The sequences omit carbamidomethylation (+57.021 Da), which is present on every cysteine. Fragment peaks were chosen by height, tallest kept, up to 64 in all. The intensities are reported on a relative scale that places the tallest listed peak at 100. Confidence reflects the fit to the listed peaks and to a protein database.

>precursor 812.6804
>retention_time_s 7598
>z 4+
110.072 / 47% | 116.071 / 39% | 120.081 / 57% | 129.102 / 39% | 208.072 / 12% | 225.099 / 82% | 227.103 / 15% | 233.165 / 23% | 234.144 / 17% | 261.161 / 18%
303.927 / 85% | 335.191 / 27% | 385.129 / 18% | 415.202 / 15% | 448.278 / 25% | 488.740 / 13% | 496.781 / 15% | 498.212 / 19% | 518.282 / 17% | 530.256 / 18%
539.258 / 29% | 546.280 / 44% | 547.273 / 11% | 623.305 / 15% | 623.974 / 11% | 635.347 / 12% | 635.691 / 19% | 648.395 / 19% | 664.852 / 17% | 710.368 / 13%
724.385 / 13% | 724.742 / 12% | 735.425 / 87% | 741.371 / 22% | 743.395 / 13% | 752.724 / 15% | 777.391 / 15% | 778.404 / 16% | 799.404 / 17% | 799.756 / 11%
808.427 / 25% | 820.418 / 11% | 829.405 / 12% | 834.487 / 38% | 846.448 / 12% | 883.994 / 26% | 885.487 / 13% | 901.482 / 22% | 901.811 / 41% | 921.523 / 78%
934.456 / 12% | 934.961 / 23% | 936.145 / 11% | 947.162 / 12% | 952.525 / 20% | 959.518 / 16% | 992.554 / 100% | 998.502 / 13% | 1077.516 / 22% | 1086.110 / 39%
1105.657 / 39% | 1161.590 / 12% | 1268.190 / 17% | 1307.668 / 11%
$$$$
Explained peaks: 234.144: y2 +SK | 335.191: y3 +T | 448.278: y4 +L | 648.395: y6 +TV | 735.425: y7 +S | 834.487: y8 +V | 921.523: y9 +S | 992.554: y10 +A | 496.781: y10 2+ | 1105.657: y11 +L | 883.994: y17 2+ | 952.525: y18 2+ +H | 635.347: y18 3+ | 1086.110: y21 2+ +PAV | 901.482: y26 3+ | 947.162: y27 3+ +H | 546.280: b5 | 829.405: b8 +PAD | 415.202: b8 2+ | 488.740: b9 2+ +F | 1077.516: b10 +T | 539.258: b10 2+ | 623.305: b12 2+ +PA | 741.371: b14 2+ +VH | 820.418: b16 2+ +AS | 547.273: b16 3+ | 934.456: b18 2+ +LD | 998.502: b19 2+ +K | 752.724: b21 3+ +FL | 129.102: y1-H2O | 530.256: b10-H2O 2+ | 518.282: a5 | 808.427: parent-NH3 4+ | 225.099: int SH | 233.165: int FL-CO | 261.161: int FL | 110.072: imm H | 120.081: imm F | 901.811: y26 3+ isotope | 934.961: b18 2+ isotope
Call: LASHHPADFTPAVHASLDKFLASVSTVLTSK (prob. 50%); LASHHPADFTPAVHASLDKFIASVSTVLTSK (prob. 50%)
These differ only by I and L, which have the same mass.

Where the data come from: This sample is of Mus musculus origin. Sample details: genotype: wild type; health: healthy. Enzyme: trypsin. Mass spectrometer: Q Exactive HF-X. Fragmentation method: HCD.